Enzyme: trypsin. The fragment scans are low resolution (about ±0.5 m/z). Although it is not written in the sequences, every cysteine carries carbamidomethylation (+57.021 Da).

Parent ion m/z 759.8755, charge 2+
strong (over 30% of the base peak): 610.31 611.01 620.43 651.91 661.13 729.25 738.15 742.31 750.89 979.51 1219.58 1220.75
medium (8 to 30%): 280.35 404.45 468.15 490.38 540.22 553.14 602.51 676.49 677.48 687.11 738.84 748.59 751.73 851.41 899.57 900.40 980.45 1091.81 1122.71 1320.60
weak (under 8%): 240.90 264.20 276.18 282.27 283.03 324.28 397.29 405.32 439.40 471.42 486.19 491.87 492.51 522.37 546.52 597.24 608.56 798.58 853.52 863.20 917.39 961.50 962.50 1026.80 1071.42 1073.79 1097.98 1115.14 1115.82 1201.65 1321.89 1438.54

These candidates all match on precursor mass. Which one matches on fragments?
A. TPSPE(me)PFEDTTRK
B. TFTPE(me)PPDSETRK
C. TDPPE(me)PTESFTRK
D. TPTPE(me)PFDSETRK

Choose D, TPTPE(me)PFDSETRK. How many b and y ions match? 7 for A, 5 for B, 4 for C and 14 for D.

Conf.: high
Explained peaks: 404.45 is y3; 620.43 is y5; 979.51 is y8; 490.38 is y8 2+; 1122.71 is y9; 1219.58 is y10; 610.31 is y10 2+; 1320.60 is y11; 661.13 is y11 2+; 397.29 is b4; 540.22 is b5; 899.57 is b8; 687.11 is b12 2+; 602.51 is y5-H2O; 961.50 is y8-H2O; 962.50 is y8-NH3; 1201.65 is y10-H2O; 282.27 is b3-H2O; 522.37 is b5-H2O; 750.89 is parent-H2O 2+; 405.32 is y3 13C; 900.40 is b8 13C; 980.45 is y8 13C; 1220.75 is y10 13C